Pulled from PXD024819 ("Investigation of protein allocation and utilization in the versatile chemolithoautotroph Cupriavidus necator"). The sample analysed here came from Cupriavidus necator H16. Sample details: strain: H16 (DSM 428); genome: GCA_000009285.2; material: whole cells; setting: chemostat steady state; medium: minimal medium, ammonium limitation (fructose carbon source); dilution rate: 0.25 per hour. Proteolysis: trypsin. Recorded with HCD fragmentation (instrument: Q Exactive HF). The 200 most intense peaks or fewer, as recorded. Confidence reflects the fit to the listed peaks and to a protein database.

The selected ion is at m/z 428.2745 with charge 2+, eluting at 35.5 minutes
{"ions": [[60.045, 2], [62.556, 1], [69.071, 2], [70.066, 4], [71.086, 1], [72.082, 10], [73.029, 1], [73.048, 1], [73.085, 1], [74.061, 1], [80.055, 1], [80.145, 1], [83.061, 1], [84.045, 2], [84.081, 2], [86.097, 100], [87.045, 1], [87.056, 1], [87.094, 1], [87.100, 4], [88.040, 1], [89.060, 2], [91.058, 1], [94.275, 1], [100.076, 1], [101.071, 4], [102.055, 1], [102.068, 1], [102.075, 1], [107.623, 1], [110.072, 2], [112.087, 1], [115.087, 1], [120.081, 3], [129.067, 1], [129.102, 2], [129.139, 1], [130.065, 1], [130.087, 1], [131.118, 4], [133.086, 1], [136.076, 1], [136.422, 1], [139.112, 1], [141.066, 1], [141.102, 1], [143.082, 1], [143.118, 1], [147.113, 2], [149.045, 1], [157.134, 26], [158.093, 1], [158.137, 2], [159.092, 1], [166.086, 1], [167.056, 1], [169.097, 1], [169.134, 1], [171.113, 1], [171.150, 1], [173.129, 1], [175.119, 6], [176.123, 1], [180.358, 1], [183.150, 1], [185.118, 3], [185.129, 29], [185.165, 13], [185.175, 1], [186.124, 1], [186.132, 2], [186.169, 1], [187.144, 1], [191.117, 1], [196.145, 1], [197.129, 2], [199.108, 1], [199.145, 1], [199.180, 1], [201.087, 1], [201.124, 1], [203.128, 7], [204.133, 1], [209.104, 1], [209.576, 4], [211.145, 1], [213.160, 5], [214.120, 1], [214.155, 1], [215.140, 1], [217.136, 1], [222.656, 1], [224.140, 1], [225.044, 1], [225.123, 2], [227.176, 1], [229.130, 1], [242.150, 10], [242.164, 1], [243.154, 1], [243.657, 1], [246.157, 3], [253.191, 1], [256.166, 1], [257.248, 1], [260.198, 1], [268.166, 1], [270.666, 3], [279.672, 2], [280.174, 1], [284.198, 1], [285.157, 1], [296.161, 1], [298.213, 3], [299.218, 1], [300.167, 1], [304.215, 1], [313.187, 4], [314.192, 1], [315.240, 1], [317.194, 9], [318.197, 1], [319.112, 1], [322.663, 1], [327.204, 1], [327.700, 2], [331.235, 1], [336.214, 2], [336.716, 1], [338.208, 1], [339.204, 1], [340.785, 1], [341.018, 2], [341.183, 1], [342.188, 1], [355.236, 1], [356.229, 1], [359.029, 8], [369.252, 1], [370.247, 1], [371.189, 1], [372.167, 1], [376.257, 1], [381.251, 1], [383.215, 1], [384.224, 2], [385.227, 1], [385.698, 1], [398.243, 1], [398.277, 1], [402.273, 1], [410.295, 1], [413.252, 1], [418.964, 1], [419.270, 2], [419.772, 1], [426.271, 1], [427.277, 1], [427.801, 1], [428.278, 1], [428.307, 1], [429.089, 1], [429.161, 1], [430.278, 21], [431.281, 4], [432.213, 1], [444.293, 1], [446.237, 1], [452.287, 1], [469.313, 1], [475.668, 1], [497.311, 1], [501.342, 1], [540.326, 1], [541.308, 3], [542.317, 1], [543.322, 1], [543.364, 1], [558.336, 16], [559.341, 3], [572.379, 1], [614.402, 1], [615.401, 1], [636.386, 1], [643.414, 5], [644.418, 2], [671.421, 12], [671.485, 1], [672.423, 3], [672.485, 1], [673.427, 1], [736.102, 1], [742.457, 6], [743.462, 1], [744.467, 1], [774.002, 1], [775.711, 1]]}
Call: IALQLAAR
Confidence: secure
Mods: none | Molecular formula: C38H70N12O10 | Calculated mass: 854.5338 Da | Mass error: +0.8 ppm | Intensity explained: 64% | Bond coverage: 7 of 7 | Taxon: Cupriavidus necator | Residues whose order the peaks leave open: none
Peak assignments: Imm-Q-NH3 (84.05), Imm-L/I (86.10), Imm-Q (101.07), Imm-Q M+1 (102.08), Imm-R-NH3 (112.09), int AA-CO (115.09), int AA (143.08), a2 (157.13), y1-NH3 (158.09), a2 M+1 (158.14), y1 (175.12), y1 M+1 (176.12), b2 (185.13), int LQ-CO (214.16), y2-NH3 (229.13), int LQ (242.15), int LQ M+1 (243.15), y2 (246.16), int LAA (256.17), y5(2+) (279.67), y5(2+) M+1 (280.17), b3 (298.21), b3 M+1 (299.22), y3-NH3 (300.17), int ALQ (313.19), int ALQ M+1 (314.19), y3 (317.19), y3 M+1 (318.20), y6-NH3(2+) (327.70), y6(2+) (336.21), y6(2+) M+1 (336.72), int QLAA (384.22), int QLAA M+1 (385.23), a4 (398.28), y4-NH3 (413.25), precursor-H2O(2+) (419.27), precursor-H2O(2+) M+1 (419.77), b4 (426.27), b4 M+1 (427.28), precursor(2+) (428.28), y4 (430.28), y4 M+1 (431.28), y5-NH3 (541.31), y5-NH3 M+1 (542.32), y5-NH3 M+2 (543.32), y5 (558.34), y5 M+1 (559.34), y6 (671.42), y6 M+1 (672.42), y6 M+2 (673.43), y7 (742.46), y7 M+1 (743.46), y7 M+2 (744.47)
Likely interfering peptide: LVAAVAALK/2 at m/z 428.29, with y1 (147.11), b2 (213.16), y2 (260.20), b3 (284.20), y3 (331.24), b4 (355.24), y4 (402.27), y5 (501.34), y6 (572.38), y7 (643.41)